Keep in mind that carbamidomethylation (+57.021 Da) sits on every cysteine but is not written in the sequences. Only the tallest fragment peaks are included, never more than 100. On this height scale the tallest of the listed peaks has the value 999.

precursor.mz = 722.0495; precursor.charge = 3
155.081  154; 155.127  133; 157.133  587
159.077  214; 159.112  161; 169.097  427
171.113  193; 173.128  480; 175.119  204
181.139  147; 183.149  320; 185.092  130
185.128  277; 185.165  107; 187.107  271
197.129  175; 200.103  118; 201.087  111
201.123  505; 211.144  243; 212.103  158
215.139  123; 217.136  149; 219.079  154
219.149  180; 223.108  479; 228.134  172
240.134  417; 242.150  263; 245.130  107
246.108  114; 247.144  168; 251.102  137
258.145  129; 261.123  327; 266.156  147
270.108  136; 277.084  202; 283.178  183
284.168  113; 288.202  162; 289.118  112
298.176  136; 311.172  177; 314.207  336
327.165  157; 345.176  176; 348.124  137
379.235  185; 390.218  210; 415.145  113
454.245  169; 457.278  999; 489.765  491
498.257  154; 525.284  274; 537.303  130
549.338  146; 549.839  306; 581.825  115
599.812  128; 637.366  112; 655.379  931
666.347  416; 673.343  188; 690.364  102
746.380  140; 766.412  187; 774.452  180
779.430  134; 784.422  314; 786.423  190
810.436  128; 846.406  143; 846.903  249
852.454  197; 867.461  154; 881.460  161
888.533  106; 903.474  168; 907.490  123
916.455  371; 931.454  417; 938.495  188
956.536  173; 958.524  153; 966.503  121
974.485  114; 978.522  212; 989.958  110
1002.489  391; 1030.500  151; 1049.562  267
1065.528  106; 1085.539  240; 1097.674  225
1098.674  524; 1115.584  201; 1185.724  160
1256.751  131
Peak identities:
457.278  y5
655.379  y7
784.422  y8
931.454  y9
1002.489  y10
1115.584  y11
169.097  b2
379.235  b4
537.303  b6
666.347  b7
779.430  b8
907.490  b9
978.522  b10
1049.562  b11
637.366  y7-H2O
766.412  y8-H2O
867.461  y9-CH4SO
938.495  y10-CH4SO
212.103  int(PGG)
298.176  int(PLS)
311.172  int(PGGV)
348.124  int(AM(+15.99)E)
498.257  int(PLSAE)
Match: PAPLSAELQAALAM(+15.99)EPTPGGVK
Estimated confidence: firm
Other candidates: n/a
Precursor error: +1.0 ppm; Share of listed intensity explained: 29%; Backbone bonds with an ion: 13 of 21; Source protein: Diphosphomevalonate decarboxylase (MVD, P53602); Position in protein: 347-368; Observed mass: 2163.127 Da

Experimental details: Taxon: Homo sapiens. Sample details: material: cell lysate; treatment: SPROX oxidation in chemical denaturant. Cleavage enzyme: trypsin. The spectra were recorded with HCD fragmentation.